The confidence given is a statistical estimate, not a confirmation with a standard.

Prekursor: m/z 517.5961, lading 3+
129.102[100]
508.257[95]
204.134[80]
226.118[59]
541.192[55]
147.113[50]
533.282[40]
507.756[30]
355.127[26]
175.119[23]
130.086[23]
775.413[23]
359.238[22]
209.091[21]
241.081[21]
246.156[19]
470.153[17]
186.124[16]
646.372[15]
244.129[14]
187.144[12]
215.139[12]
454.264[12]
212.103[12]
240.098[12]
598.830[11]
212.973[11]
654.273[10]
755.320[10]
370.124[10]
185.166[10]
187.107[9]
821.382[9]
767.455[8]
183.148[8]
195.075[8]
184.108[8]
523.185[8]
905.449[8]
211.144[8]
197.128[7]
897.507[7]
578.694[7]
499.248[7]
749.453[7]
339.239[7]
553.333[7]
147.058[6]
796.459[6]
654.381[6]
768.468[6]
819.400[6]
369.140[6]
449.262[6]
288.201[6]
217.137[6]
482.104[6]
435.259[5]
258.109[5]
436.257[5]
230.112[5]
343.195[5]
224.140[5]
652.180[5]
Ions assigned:
* 147.11 = y1 +K
* 204.13 = y2 +G
* 355.13 = y3 +C[Trioxidation]
* 470.15 = y4 +D
* 541.19 = y5 +A
* 654.27 = y6 +I
* 755.32 = y7 +T
* 244.13 = b2 +DK
* 454.26 = b4 +PL
* 796.46 = b7 +KDV
* 897.51 = b8 +T
* 449.26 = b8^2
* 598.83 = b11^2 +IAD
* 129.10 = y1-H2O
* 130.09 = y1-NH3
* 186.12 = y2-H2O
* 187.11 = y2-NH3
* 523.19 = y5-H2O
* 226.12 = b2-H2O
* 436.26 = b4-H2O
* 339.24 = int KPL
* 343.20 = int KDV
* 553.33 = int PLKDV
* 654.38 = int PLKDVT
Putative peptide: DKPLKDVTIADC[Trioxidation]GK
Posterior probability: 90%
Chemical formula: C64H111N17O25S; Theoretical neutral mass: 1549.7658 Da; Mass error: +0.4 ppm; Bonds covered: 9 of 13; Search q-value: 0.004; Observed mass: 1549.766 Da; Order not fixed by the main ion series: D1-K2, P3-L4, K5-V7

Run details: The analysed material came from Bos taurus. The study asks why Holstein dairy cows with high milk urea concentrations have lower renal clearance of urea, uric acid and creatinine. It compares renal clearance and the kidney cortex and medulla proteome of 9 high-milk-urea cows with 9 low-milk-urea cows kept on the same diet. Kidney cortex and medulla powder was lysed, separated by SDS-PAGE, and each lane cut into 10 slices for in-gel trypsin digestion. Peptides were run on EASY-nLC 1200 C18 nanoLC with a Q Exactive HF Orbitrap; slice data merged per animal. Enzyme used for proteolysis: trypsin. Instrument for these spectra: Q Exactive HF.